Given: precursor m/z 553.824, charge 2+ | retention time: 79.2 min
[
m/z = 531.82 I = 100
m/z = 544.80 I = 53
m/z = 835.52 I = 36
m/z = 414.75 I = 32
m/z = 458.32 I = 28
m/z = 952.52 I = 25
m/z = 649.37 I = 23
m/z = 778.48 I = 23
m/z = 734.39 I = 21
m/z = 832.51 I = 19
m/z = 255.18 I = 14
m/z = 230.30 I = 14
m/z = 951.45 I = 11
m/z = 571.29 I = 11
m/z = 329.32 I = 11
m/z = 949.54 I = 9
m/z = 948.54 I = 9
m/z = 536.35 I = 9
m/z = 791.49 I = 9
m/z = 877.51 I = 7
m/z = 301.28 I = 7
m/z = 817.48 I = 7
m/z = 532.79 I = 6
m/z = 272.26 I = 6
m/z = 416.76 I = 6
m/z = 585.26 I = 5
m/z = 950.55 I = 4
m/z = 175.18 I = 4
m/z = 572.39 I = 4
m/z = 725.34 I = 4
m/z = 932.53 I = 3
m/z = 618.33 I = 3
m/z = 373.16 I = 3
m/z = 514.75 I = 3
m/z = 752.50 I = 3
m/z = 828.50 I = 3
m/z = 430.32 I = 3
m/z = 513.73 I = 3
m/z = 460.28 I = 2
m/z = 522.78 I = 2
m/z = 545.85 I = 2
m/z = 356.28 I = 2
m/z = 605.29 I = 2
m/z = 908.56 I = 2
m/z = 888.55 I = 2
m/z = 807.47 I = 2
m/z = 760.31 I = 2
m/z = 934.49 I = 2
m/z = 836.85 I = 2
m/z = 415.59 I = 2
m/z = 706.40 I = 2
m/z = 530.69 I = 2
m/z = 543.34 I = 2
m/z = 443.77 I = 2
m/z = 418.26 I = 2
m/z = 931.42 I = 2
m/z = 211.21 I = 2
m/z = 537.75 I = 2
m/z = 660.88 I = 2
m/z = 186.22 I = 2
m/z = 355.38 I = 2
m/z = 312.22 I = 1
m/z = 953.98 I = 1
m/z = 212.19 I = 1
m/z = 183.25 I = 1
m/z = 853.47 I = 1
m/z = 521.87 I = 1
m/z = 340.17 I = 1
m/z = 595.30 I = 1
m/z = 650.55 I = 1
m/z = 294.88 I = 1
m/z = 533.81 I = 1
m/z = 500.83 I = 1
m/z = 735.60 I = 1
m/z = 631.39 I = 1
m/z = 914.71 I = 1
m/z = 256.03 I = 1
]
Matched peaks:
- y1, 175.18
- y2, 272.26
- y3, 373.16
- y4, 536.35
- y5, 649.37
- y6, 778.48
- b1, 329.32
- b2, 458.32
- b3, 571.29
- b4, 734.39
- b5, 835.52
- b6, 932.53
- y2-17, 255.18
- y3-17, 356.28
- b5-18, 817.48
- a1, 301.28
- a2, 430.32
- precursor-18(2+), 544.80
- b3 iso1, 572.39
- y5 iso1, 650.55
Interpretation: (+229.16)-VELYTPR
Posterior probability: 0.99
Molecular formula: C48[13C]4H84N11[15N]O14
Monoisotopic mass: 1105.6334 Da
Matched intensity: 45%
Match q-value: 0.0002
Source protein: 40S ribosomal protein S21 (PAPYR_6997, A0ABQ8UJA5)
Protein positions: 6-12
Species: Paratrimastix pyriformis
Neutral mass: 1105.633 Da
Order not fixed by the main ion series: none

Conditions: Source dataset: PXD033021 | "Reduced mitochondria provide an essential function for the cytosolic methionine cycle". The sample was prepared from Paratrimastix pyriformis. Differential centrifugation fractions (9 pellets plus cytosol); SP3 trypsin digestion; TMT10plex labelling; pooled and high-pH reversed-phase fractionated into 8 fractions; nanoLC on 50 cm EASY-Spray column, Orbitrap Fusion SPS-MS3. Recorded for this sample: material: cells; tmt channels: differential centrifugation subcellular fractions (LOPIT). The proteins had been digested by trypsin. Acquisition details: instrument Orbitrap Fusion, fragmentation CID. MS2 resolution: low (0.5 m/z tolerance).